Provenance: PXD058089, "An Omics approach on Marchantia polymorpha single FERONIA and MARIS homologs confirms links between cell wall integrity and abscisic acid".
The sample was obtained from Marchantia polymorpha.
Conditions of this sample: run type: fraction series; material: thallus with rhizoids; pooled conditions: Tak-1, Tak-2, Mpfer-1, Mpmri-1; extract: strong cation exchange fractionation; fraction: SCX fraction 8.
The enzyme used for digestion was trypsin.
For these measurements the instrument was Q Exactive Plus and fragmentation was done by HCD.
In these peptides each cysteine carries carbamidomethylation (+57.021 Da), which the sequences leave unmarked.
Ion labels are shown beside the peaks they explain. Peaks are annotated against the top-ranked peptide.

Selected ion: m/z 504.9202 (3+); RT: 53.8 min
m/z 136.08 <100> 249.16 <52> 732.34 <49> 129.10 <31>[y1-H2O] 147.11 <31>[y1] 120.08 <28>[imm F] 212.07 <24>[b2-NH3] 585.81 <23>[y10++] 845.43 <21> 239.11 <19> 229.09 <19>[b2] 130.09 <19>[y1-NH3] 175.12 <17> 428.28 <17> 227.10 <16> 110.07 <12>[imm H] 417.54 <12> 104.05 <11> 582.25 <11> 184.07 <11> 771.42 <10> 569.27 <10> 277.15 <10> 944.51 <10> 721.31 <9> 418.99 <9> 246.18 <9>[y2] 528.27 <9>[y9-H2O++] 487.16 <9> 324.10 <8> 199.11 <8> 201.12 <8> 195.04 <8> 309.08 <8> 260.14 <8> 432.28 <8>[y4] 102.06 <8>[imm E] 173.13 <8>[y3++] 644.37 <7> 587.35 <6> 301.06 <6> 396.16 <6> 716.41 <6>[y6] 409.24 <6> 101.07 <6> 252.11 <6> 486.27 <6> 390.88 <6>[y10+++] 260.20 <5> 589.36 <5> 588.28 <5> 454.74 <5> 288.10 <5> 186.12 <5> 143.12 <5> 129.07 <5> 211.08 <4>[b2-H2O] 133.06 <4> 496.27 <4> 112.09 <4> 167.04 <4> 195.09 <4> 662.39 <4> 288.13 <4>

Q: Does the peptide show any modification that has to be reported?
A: Nope.

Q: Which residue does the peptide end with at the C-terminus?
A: Lysine, written K.

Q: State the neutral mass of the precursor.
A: The expression (m/z − 1.00728) × 3 evaluates to 1511.739 Da.

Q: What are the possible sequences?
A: NNNPEVEFHSVVK
Probability correct: 0.99